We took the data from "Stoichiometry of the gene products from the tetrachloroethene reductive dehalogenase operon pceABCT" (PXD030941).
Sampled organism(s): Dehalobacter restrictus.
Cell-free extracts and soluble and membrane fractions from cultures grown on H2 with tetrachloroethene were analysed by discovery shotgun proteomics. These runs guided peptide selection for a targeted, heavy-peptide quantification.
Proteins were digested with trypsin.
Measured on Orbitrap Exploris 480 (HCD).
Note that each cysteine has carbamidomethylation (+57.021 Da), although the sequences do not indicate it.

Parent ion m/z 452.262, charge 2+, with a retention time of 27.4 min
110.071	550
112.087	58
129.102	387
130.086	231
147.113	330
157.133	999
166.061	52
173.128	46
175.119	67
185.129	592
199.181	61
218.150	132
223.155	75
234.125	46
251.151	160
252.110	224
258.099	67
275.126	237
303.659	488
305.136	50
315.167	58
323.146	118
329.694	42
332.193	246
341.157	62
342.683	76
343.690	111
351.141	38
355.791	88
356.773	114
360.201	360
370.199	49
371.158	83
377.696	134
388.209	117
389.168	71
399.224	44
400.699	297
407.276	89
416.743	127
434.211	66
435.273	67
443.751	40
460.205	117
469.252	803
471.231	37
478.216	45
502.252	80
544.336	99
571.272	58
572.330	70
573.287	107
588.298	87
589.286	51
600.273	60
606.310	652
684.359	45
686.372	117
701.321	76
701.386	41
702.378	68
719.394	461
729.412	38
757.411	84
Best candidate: ALLHHNAK (confident)
Backbone bonds with an ion: 7 of 7 | Protein's organism: Dehalobacter restrictus | Order not shown by the fragments: none
Annotated peaks:
- imm. H, 110.071
- y1-18, 129.102
- y1-17, 130.086
- y1, 147.113
- a2, 157.133
- b2, 185.129
- y2, 218.150
- int LH-28, 223.155
- int LH, 251.151
- int HN, 252.110
- int HH, 275.126
- y5^2+, 303.659
- y3-17, 315.167
- int HNA, 323.146
- y3, 332.193
- b6^2+, 343.690
- y6^2+, 360.201
- int LHH, 388.209
- int HHN, 389.168
- a4, 407.276
- y7^2+, 416.743
- b4, 435.273
- prec-17^2+, 443.751
- int HHNA, 460.205
- y4, 469.252
- int LHHN, 502.252
- a5, 544.336
- b5, 572.330
- y5-17, 589.286
- y5, 606.310
- b6, 686.372
- y6, 719.394
- a7, 729.412
- b7, 757.411